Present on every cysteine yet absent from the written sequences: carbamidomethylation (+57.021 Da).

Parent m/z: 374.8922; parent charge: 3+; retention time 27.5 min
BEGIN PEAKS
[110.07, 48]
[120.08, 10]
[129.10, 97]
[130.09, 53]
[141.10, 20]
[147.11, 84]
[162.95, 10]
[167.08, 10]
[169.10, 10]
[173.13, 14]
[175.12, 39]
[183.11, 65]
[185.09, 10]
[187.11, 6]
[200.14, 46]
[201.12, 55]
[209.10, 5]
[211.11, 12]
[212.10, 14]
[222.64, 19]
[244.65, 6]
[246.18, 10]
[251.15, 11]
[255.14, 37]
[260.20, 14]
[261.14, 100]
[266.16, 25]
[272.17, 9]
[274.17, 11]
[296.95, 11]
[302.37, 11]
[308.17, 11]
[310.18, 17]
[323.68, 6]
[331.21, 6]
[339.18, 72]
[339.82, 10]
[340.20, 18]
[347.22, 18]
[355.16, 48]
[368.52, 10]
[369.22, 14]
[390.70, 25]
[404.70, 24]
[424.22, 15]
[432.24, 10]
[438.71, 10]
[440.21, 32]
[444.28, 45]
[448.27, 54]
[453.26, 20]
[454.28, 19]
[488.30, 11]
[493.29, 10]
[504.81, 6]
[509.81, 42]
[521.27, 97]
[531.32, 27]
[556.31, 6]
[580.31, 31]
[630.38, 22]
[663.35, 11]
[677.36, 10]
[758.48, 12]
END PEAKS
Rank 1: NLHKVSPSLK [99%]
Modifications: none
Error: -0.8 ppm
Cleavages seen: 8 of 9
Observed mass: 1121.655 Da
Matched peaks: 110.07 immonium H, 129.10 y1-18, 130.09 y1-17, 147.11 y1, 200.14 a2, 211.11 b2-17, 222.64 y4^2, 260.20 y2, 266.16 y5^2, 369.22 precursor-17^3, 432.24 b8^2, 444.28 y4, 448.27 y8^2, 493.29 b4, 504.81 y9^2, 531.32 y5, 630.38 y6, 758.48 y7

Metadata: The biological source of the sample is Homo sapiens. Protein cleavage by trypsin. The method of fragmentation was HCD.